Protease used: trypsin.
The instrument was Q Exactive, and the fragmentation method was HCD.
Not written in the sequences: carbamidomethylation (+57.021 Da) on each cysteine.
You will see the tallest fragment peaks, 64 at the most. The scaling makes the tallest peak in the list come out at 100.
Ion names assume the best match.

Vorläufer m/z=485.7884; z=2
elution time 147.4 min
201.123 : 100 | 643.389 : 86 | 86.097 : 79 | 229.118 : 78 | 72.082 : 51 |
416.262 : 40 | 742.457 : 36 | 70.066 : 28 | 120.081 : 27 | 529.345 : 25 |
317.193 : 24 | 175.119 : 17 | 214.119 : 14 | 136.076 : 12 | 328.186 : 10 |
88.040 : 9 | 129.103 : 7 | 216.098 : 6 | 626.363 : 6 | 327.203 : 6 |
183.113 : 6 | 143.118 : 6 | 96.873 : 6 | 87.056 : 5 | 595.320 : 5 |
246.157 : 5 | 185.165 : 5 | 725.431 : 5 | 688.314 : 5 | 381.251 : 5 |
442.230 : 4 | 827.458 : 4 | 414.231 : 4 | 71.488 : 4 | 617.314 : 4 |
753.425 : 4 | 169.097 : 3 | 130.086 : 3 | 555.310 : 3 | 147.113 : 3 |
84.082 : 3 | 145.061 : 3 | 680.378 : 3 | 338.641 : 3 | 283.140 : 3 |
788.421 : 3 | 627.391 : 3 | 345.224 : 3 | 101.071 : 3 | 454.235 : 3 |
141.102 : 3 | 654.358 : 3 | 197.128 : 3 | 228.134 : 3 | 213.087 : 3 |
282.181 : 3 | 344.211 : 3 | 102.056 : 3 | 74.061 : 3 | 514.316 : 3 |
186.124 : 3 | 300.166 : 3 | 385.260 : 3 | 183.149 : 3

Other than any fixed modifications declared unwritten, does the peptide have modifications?
None to report.

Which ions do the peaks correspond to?
imm. V 72.08, imm. L/I 86.10, imm. N 87.06, a1 88.04, y1 175.12, int. VN-CO 186.12, a2 201.12, int. VN 214.12, int. NL 228.13, b2 229.12, y2 246.16, y3-NH3 300.17, y3 317.19, int. LVN 327.20, b3 328.19, y4 416.26, b4 442.23, y5 529.35, b5 555.31, y6-NH3 626.36, y6 643.39, y7 742.46

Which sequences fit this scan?
- DLVNLVAAR	0.99

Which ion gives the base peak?
The ion a2 accounts for m/z 201.123: the first 2 residues (DL), charge 1+, minus CO.

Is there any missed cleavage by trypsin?
None.

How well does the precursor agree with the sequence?
Taking 485.7876 as the calculated m/z, the error equals +1.6 ppm.

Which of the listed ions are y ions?
y1, y2, y3, y4, y5, y6 and y7.